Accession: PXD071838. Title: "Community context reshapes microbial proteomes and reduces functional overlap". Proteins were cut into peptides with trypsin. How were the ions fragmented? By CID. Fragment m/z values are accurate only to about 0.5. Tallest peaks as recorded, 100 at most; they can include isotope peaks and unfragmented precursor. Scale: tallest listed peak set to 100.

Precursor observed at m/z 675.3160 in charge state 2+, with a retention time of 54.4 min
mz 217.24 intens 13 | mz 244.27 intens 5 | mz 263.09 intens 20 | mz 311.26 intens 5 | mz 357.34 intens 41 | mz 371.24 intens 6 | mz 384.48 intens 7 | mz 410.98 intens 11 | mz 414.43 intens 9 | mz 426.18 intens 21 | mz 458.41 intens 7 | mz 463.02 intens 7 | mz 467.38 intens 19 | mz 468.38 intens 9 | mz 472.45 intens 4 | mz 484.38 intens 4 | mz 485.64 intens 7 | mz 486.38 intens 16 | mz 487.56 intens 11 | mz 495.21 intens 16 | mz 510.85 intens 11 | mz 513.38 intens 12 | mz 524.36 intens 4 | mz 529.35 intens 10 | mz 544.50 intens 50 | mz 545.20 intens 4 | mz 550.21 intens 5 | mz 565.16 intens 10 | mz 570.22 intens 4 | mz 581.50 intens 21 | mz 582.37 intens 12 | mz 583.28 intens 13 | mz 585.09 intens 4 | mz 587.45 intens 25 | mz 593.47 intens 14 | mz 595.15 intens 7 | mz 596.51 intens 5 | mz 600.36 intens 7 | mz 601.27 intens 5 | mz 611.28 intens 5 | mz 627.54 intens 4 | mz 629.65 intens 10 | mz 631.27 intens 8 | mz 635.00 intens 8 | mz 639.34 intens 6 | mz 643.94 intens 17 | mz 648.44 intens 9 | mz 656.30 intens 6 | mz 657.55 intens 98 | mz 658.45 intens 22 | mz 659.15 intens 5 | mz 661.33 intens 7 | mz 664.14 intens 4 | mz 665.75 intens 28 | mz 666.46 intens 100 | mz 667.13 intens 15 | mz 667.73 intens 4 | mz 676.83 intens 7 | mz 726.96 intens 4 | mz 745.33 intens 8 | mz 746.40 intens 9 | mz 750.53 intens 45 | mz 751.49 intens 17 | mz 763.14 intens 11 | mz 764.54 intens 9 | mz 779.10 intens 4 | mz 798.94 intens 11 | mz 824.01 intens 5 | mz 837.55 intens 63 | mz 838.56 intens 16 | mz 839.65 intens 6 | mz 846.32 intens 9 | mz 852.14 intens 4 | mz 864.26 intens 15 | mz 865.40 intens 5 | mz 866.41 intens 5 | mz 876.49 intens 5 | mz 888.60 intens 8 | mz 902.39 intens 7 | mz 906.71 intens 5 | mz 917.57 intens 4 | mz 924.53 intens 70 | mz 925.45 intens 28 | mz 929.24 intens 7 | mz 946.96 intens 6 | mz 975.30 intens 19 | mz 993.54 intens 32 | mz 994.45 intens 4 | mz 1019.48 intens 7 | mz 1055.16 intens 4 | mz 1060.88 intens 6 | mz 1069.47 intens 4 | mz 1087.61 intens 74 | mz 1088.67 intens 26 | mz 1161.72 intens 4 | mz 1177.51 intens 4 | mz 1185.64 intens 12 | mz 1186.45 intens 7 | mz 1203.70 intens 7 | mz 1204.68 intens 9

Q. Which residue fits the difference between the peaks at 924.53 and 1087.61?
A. The spacing comes out at 163.08. That corresponds to tyrosine (Y), residue mass 163.06.

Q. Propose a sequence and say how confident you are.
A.
  FDYSSYTEPIK | near certain

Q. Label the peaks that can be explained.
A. prec-H2O^2+ at 666.46; y9 at 1087.61; y8 at 924.53; y7 at 837.55; y9^2+ at 544.50; y6 at 750.53; y3 at 357.34; b8 at 993.54; y8 iso1 at 925.45; y9 iso1 at 1088.67; y5 at 587.45; b3 at 426.18; b2 at 263.09; y6 iso1 at 751.49; b4-H2O at 495.21; y7 iso1 at 838.56; y4 at 486.38; b10-H2O or y10-NH3 at 1185.64; b4 at 513.38; b7-H2O at 846.32; b6-H2O at 745.33; b10 at 1203.70; b5 at 600.36; b8 iso1 at 994.45